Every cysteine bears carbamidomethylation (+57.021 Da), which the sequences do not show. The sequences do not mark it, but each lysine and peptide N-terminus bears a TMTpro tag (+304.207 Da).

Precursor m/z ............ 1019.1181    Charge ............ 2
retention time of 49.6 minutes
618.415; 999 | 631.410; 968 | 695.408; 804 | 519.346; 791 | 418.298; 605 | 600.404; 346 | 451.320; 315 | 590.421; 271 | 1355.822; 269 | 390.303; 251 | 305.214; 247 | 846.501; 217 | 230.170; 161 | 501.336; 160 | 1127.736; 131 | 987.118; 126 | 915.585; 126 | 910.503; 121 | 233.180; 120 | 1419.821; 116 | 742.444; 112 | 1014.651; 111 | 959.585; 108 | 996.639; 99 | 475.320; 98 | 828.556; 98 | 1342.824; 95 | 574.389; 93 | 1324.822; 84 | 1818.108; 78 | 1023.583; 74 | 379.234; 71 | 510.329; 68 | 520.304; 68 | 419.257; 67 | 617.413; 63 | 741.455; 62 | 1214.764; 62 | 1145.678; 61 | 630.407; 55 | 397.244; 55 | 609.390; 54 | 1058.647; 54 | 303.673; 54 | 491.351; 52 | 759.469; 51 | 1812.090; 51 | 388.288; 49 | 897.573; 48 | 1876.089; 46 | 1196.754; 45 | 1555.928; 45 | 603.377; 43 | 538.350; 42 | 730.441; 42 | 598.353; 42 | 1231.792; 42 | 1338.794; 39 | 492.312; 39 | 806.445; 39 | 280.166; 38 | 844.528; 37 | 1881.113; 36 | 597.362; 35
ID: ITVPLSVISQPM[Oxidation]K
Posterior probability: 0.99
Modified residues: oxidation on M12; Chemical formula: C80[13C]14H163N17[15N]4O25S; Calculated mass: 2036.2201 Da; Error: +0.8 ppm; Explained intensity: 83%; Bond coverage: 11 of 12; Order not shown by the fragments: P4-L5
Ions assigned:
618.415; 999 [b3] | 631.410; 968 [y3-CH4SO] | 695.408; 804 [y3] | 519.346; 791 [b2] | 418.298; 605 [b1] | 600.404; 346 [b3-H2O] | 451.320; 315 [y1] | 590.421; 271 [a3] | 1355.822; 269 [y10-CH4SO] | 390.303; 251 [a1] | 305.214; 247 [cleaved tag] | 846.501; 217 [y5-CH4SO] | 230.170; 161 [?] | 501.336; 160 [b2-H2O] | 1127.736; 131 [b8] | 987.118; 126 [p-CH4SO 2+] | 915.585; 126 [b6] | 910.503; 121 [y5] | 233.180; 120 [?] | 1419.821; 116 [y10] | 742.444; 112 [?] | 1014.651; 111 [b7] | 959.585; 108 [y6-CH4SO] | 996.639; 99 [b7-H2O] | 475.320; 98 [?] | 828.556; 98 [b5] | 1342.824; 95 [b10] | 574.389; 93 [?] | 1324.822; 84 [b10-H2O] | 1818.108; 78 [?] | 1023.583; 74 [y6] | 379.234; 71 [?] | 510.329; 68 [int. PLSVI] | 520.304; 68 [?] | 419.257; 67 [?] | 617.413; 63 [?] | 741.455; 62 [?] | 1214.764; 62 [b9] | 1145.678; 61 [y8-CH4SO] | 630.407; 55 [?] | 397.244; 55 [int. VPLS] | 609.390; 54 [?] | 1058.647; 54 [y7-CH4SO] | 303.673; 54 [?] | 491.351; 52 [a2] | 759.469; 51 [y4-CH4SO] | 1812.090; 51 [?] | 388.288; 49 [?] | 897.573; 48 [b6-H2O] | 1876.089; 46 [?] | 1196.754; 45 [b9-H2O] | 1555.928; 45 [y12-CH4SO] | 603.377; 43 [?] | 538.350; 42 [?] | 730.441; 42 [?] | 598.353; 42 [y2] | 1231.792; 42 [?] | 1338.794; 39 [?] | 492.312; 39 [?] | 806.445; 39 [y4-NH3] | 280.166; 38 [?] | 844.528; 37 [?] | 1881.113; 36 [?] | 597.362; 35 [int. PLSVIS]

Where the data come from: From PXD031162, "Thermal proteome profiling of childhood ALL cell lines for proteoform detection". Biological source: Homo sapiens. Conditions of this sample: material: cells; health: childhood B cell precursor acute lymphoblastic leukemia; extract: soluble protein after heat treatment; fraction: 56. The protein sample was treated with trypsin for digestion. The spectra come from Q Exactive HF, and fragmentation was by HCD.